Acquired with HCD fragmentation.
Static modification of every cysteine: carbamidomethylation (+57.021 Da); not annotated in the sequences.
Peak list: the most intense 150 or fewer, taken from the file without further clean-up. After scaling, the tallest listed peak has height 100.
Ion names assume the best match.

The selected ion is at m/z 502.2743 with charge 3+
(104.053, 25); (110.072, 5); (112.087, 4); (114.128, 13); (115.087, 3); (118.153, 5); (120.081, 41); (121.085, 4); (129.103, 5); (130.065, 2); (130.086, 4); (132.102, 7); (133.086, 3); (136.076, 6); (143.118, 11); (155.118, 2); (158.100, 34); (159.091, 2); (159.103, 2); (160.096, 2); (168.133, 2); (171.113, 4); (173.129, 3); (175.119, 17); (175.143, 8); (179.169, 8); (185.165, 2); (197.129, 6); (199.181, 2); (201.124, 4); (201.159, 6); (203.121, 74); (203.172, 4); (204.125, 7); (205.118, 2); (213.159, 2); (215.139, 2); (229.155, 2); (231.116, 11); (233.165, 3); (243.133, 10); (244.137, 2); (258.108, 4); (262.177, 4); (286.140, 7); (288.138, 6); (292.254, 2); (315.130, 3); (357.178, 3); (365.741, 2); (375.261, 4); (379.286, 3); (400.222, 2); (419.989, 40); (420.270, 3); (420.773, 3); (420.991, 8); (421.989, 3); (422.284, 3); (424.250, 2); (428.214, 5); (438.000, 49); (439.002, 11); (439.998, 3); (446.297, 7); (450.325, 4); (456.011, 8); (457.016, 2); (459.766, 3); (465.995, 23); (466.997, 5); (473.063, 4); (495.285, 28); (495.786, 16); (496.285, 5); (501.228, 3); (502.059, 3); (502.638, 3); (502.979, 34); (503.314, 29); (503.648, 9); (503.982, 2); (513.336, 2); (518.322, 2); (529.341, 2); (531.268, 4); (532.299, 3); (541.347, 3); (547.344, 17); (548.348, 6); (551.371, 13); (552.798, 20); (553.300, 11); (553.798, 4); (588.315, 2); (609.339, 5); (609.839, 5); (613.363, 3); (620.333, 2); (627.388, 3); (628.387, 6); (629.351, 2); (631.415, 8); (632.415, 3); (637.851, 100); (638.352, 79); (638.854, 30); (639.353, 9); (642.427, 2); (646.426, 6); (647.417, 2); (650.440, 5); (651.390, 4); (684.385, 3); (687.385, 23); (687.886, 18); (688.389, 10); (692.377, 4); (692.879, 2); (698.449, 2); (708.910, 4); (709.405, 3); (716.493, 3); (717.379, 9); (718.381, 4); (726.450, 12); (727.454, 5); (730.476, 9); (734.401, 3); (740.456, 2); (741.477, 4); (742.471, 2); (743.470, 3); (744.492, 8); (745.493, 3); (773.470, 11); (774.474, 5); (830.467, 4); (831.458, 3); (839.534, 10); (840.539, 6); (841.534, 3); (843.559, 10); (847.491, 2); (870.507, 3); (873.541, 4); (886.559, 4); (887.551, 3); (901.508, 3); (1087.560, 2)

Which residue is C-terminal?
R, arginine.

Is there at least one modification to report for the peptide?
No, nothing to report.

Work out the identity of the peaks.
- 637.851: y12^2
- 638.352: y12^2 13C
- 203.121: a2
- 120.081: immonium F
- 638.854: y12^2 13C2
- 495.285: y9^2
- 104.053: immonium M
- 687.385: y13^2
- 552.798: y10^2
- 687.886: y13^2 13C
- 175.119: y1
- 495.786: y9^2 13C
- 143.118: int(GI-CO)
- 231.116: b2
- 553.300: y10^2 13C
- 688.389: y13^2 13C2
- 639.353: y12^2 13C3
- 717.379: y6-NH3
- 204.125: a2 13C
- 286.140: int(GID)
- 288.138: b3
- 609.839: y11^2 13C
- 496.285: y9^2 13C2
- 609.339: y11^2
- 171.113: int(GI)
- 121.085: immonium F 13C
- 258.108: int(DAA)
- 112.087: immonium R-NH3
- 718.381: y6-NH3 13C
- 830.467: y7-NH3
- 553.798: y10^2 13C2
- 357.178: int(GIDA)
- 459.766: y8^2
- 901.508: y8-NH3
- 734.401: y6
- 532.299: y4-NH3
- 1087.560: y10-NH3
- 847.491: y7
- 424.250: y7^2

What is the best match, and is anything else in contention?
MVGIDAAIANAFRR
P(correct): 0.99
Other possibilities: none found